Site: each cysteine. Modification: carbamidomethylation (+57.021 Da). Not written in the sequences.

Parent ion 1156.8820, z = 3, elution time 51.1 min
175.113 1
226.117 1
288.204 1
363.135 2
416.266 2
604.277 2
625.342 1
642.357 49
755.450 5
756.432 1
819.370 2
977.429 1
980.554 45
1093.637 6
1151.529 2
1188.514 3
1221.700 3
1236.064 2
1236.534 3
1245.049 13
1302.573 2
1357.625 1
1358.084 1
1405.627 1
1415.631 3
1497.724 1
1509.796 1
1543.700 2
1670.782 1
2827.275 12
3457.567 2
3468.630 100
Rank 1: SQM[Oxidation]LQQSSCHVLQQQCCQQLPQIPEQIR - low, 50%; or SQM[Oxidation]LQQSSCHVLQQQCCQQLPQIPEQLR - low, 50%
I/L variants: identical fragment masses.
Precursor neutral mass: 3467.624 Da
Peak assignments (first sequence):
3468.630 prec
642.357 y5
980.554 y8
1245.049 b20++
2827.275 b23
1093.637 y9
755.450 y6
1188.514 b19++
1236.534 b20-NH3++
1415.631 b12
1221.700 y10
363.135 b3
416.266 y3
1543.700 b13
819.370 b7
604.277 b5
1302.573 b11
1509.796 y12
1357.625 b22++
288.204 y2
226.117 int(PQ)
625.342 y5-NH3
1405.627 b23-NH3++

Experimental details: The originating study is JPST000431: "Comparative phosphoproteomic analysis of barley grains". Enzyme used for proteolysis: trypsin. Source instrument: TripleTOF 5600.